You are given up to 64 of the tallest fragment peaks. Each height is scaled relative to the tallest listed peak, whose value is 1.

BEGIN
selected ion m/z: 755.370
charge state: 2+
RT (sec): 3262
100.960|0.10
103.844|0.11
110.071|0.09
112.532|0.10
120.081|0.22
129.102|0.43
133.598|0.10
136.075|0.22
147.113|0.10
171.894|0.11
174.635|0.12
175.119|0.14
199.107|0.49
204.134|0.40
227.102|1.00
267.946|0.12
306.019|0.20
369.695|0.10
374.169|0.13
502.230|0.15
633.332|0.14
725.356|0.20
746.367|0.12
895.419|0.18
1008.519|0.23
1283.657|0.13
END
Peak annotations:
147.113,y1 +K
204.134,y2 +G
633.332,y6
895.419,y8 +FD
1008.519,y9 +L
1283.657,y11 +FQ
227.102,b2 +(+26)-EA
374.169,b3 +F
502.230,b4 +Q
129.102,y1-H2O
199.107,a2
746.367,p-H2O^2+
120.081,imm F
Rank 1: (+26)-EAFQLFDRTGDGK [90%]
PTMs: an acetaldehyde adduct on the N-terminus
Intensity explained: 69%
Cleavages seen: 7 of 12
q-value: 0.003
From protein: Myosin light polypeptide 6 (MYL6, P60660)
Location: 14-26
Measured neutral mass: 1508.725 Da
Residues whose order the peaks leave open: E1-A2, F6-D7, R8-D11

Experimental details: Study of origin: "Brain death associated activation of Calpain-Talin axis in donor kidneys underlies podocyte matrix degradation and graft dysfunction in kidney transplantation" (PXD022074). The sample material stems from Homo sapiens. Conditions of this sample: run type: fraction series; material: kidney cortex biopsy, pooled; fraction: gel slice 22. The proteins were cleaved with trypsin. Instrument | Q Exactive HF.